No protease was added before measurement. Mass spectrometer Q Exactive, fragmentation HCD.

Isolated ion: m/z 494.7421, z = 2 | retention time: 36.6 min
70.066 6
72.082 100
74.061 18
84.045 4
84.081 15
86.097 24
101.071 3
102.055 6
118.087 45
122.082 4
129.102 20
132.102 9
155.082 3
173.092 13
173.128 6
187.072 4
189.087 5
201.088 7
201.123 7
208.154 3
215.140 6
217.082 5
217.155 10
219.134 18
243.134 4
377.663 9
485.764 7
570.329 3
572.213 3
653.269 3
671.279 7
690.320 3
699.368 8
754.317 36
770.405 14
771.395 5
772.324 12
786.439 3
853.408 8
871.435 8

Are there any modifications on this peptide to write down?
Modified: yes (oxidation on M1).

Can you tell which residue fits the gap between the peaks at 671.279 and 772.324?
With a residue mass of 101.048, threonine (T) matches the gap of 101.045.

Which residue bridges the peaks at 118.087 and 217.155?
The gap is 99.068, which matches valine (V), residue mass 99.068.

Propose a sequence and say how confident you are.
M[+15.9949]EHGTVTVV 99%

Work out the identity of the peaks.
immonium V 72.08, immonium T 74.06, immonium E-H2O 84.05, immonium E 102.06, y1 118.09, TV-CO internal 173.13, TV internal 201.12, y2 217.16, b7-H2O++ 377.66, b5 572.21, b6-H2O 653.27, b6 671.28, b7-H2O 754.32, b7 772.32